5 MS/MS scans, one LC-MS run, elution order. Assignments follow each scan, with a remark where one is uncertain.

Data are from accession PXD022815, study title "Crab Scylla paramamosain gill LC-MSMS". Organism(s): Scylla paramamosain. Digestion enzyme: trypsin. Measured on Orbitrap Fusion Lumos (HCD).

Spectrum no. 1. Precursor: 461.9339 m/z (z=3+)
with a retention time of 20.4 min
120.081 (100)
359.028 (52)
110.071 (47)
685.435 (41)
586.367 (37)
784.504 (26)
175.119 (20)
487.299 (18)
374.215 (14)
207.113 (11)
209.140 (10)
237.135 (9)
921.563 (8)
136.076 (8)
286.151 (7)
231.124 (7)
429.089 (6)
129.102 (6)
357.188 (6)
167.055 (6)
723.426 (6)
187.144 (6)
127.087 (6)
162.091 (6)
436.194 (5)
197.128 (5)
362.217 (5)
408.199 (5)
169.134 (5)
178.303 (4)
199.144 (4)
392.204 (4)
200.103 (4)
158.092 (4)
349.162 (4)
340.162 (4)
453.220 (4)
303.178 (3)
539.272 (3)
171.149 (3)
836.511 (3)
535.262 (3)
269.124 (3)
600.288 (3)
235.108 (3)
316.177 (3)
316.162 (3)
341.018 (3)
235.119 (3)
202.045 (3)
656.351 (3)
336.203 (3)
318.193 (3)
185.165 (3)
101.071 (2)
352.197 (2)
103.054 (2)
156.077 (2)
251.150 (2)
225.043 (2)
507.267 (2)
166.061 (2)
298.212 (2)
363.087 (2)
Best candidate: FSGK(+43.01)HVVVIAQR
Posterior probability: 90%
Elemental formula: C62H102N20O16; Species: Scylla paramamosain
Matched peaks: immonium Q = 101.071, immonium H = 110.071, immonium F = 120.081, y1-NH3 = 158.092, VV-CO internal = 171.149, y1 = 175.119, VV internal = 199.144, AQ internal = 200.103, a2 = 207.113, HV-CO internal = 209.140, b2 = 235.108, HV internal = 237.135, y2-NH3 = 286.151, VVV internal = 298.212, y2 = 303.178, SGK(+43.01) internal = 316.162, HVV internal = 336.203, y3-NH3 = 357.188, y3 = 374.215, SGK(+43.01)H internal = 453.220, y4 = 487.299, y5 = 586.367, b5 = 600.288, y6 = 685.435, y7 = 784.504, y8 = 921.563

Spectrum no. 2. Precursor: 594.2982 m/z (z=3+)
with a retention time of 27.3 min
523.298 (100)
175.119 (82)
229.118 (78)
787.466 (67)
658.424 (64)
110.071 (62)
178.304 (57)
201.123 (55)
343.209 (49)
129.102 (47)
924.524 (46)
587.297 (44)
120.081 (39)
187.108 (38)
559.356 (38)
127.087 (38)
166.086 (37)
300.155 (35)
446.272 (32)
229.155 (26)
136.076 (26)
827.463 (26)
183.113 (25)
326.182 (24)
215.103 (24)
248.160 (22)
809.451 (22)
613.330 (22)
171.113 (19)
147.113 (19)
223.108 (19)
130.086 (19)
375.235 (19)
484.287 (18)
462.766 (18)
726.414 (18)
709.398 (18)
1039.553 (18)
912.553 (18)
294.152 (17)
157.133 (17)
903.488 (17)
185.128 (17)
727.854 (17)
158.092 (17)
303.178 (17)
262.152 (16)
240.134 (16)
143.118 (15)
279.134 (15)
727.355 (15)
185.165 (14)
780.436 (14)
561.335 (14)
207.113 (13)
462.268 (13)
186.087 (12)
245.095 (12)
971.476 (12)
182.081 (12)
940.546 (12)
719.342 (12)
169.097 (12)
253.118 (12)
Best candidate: IDVAN(+0.98)NNDHEVLATVR
Posterior probability: 45%
Other contenders: IDVANN(+0.98)NDHEVLATVR - 25%; IDVANNN(+0.98)DHEVLATVR - 25%
Localization is not certain.
Species: Scylla paramamosain
Matched peaks under the best match: immonium H = 110.071, y1-NH3 = 158.092, y1 = 175.119, a2 = 201.123, b2 = 229.118, y3 = 375.235, y4 = 446.272, y8 2+ = 462.766, y5 = 559.356, y6 = 658.424, y13 2+ = 727.355, y13 2+ isotope = 727.854, y7 = 787.466, y8 = 924.524, y9 = 1039.553

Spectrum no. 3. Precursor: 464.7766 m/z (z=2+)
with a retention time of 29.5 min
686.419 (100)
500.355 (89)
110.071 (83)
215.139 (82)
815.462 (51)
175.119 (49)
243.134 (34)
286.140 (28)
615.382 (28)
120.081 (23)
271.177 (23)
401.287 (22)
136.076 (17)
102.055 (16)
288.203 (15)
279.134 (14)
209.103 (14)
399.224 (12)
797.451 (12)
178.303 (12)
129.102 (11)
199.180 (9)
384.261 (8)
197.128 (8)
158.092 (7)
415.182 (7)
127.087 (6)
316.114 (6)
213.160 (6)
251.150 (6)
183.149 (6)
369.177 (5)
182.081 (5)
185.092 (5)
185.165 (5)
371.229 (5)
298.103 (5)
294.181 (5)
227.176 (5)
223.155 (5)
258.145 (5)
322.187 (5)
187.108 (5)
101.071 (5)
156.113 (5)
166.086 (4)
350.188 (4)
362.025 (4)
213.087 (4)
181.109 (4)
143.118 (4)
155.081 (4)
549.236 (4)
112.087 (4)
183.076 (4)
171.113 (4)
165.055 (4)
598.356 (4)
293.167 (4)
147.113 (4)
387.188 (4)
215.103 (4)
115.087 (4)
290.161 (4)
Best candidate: LEADVIIR
Posterior probability: 99%
Elemental formula: C41H73N11O13; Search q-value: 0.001; Species: Scylla paramamosain; Termini: one end was not made by the enzyme
Matched peaks: immonium E = 102.055, immonium R-NH3 = 112.087, y1-NH3 = 158.092, y1 = 175.119, VI-CO internal = 185.165, DV-CO internal = 187.108, II-CO internal = 199.180, VI internal = 213.160, DV internal = 215.103, a2 = 215.139, II internal = 227.176, b2 = 243.134, y2-NH3 = 271.177, ADV internal = 286.140, y2 = 288.203, EAD-H2O internal = 298.103, EAD internal = 316.114, y3-NH3 = 384.261, ADVI internal = 399.224, y3 = 401.287, EADV internal = 415.182, y4 = 500.355, y5-NH3 = 598.356, y5 = 615.382, y6 = 686.419, y7-H2O = 797.451, y7 = 815.462

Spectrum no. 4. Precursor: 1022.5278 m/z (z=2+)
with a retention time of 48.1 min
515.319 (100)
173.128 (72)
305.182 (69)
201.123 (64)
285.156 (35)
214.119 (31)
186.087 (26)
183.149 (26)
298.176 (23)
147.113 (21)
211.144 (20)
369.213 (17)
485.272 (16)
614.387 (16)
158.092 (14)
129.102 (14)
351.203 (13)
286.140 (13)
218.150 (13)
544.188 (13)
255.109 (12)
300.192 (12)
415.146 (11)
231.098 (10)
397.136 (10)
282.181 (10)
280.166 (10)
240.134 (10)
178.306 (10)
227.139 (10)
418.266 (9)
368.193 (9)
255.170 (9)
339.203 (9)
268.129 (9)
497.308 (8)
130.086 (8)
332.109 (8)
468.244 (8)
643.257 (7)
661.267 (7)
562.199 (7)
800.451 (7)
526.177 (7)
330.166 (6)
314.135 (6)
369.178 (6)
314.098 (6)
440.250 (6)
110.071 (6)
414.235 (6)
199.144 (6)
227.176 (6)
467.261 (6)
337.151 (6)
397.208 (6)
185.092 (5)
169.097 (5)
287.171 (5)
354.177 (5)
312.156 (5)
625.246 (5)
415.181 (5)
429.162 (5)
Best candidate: SLVNAVDDTTEVADVPISAK
Posterior probability: 99%
Elemental formula: C87H146N22O34; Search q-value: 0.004; Species: Scylla paramamosain; Termini: one end was not made by the enzyme
Matched peaks: y1-H2O = 129.102, y1-NH3 = 130.086, y1 = 147.113, NA-CO internal = 158.092, a2 = 173.128, PI-CO internal = 183.149, NA internal = 186.087, b2 = 201.123, PI internal = 211.144, VN internal = 214.119, y2 = 218.150, TE internal = 231.098, PIS-H2O internal = 280.166, b3-H2O = 282.181, VNA internal = 285.156, AVD internal = 286.140, y3-H2O = 287.171, PIS internal = 298.176, b3 = 300.192, y3 = 305.182, DVP internal = 312.156, DDT-H2O internal = 314.098, TEV internal = 330.166, DDT internal = 332.109, PISA internal = 369.213, b4-NH3 = 397.208, b4 = 414.235, EVAD internal = 415.181, y4 = 418.266, b5-H2O = 467.261, b5-NH3 = 468.244, b5 = 485.272, y5-H2O = 497.308, y5 = 515.319, y6 = 614.387, y8 = 800.451

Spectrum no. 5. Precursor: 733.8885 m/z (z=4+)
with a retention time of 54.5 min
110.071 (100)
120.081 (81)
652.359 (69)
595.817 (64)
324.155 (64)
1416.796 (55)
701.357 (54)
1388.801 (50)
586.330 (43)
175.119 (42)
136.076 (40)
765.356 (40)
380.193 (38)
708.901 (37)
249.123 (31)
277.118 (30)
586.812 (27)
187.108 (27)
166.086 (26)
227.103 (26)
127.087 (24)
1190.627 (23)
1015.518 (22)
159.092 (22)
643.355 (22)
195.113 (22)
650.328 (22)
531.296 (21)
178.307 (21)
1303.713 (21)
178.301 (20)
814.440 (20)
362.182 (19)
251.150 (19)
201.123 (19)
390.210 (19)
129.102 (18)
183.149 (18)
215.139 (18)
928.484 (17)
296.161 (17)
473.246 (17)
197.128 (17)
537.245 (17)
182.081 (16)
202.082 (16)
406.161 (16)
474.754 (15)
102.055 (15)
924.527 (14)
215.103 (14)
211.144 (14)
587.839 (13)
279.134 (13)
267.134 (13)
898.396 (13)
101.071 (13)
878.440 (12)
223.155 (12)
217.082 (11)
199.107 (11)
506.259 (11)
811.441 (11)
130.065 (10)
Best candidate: ELHLQGNRLELLPPEISNLDLM(+15.99)SQR as its M+1 isotope
Posterior probability: 95%
Elemental formula: C126H211N37O41S; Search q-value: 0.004; Species: Scylla paramamosain
Matched peaks: immonium Q = 101.071, a1 = 102.055, immonium H = 110.071, y1 = 175.119, LP-CO internal = 183.149, PP internal = 195.113, PE-CO internal = 199.107, IS internal = 201.123, SN internal = 202.082, LP internal = 211.144, a2 = 215.139, LH-CO internal = 223.155, PE internal = 227.103, LH internal = 251.150, PPE internal = 324.155, b3-H2O = 362.182, b3 = 380.193, y3 = 390.210, y4-CH4SO = 473.246, b8 2+ = 474.754, b9 2+ = 531.296, y4 = 537.245, y5-CH4SO = 586.330, b10-H2O 2+ = 586.812, b10 2+ = 595.817, b11-H2O 2+ = 643.355, y5 = 650.328, b11 2+ = 652.359, y6-CH4SO = 701.357, b12 2+ = 708.901, y6 = 765.356, y7-CH4SO = 814.440, y7 = 878.440, y8-CH4SO = 928.484, y9-CH4SO = 1015.518, b10 = 1190.627, b11 = 1303.713, a12 = 1388.801, b12 = 1416.796